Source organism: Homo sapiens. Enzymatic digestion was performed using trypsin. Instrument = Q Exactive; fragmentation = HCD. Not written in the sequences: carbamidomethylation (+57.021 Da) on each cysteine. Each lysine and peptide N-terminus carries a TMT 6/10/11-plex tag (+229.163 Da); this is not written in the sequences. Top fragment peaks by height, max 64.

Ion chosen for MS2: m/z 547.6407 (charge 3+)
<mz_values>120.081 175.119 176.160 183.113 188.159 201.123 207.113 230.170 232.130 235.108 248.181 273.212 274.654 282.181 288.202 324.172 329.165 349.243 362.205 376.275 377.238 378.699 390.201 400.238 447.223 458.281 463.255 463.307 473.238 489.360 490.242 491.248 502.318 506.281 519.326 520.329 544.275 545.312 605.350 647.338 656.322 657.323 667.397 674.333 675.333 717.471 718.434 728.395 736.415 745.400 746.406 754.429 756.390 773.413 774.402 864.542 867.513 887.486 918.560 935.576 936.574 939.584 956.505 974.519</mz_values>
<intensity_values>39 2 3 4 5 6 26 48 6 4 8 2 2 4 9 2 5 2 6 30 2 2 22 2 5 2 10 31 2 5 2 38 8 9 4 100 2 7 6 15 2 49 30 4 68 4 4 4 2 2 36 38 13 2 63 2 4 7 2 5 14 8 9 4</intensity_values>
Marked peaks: y1+ +K 376.275, y2+ +S 463.307, y3+ +G 520.329, y4+ +F 667.397, y5+ +S 754.429, y6+ +I 867.513, b1+ +C 390.201, b2+ +T 491.248, b4+ +PS 675.333, b5+ +V 774.402, b6+ +I 887.486, b7+ +S 974.519, y3-H2O+ 502.318, y5-H2O+ 736.415, b2-H2O+ 473.238, b4-H2O+ 657.323, b5-H2O+ 756.390, b7-H2O+ 956.505, a1+ 362.205, a2+ 463.255, a4+ 647.338, a5+ 746.406, internal IS-H2O 183.113, internal IS 201.123, internal SF-CO 207.113, internal SF 235.108, immonium F 120.081, cleaved tag 230.170
Best hit: CTPSVISFGSK 99%
Elemental formula: C67[13C]8H123N15[15N]2O21S | Theoretical neutral mass: 1639.9009 Da | Share of listed intensity explained: 83% | Cleavages seen: 9 of 10 | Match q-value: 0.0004 | Taxon: Homo sapiens | Order not fixed by the main ion series: P3-S4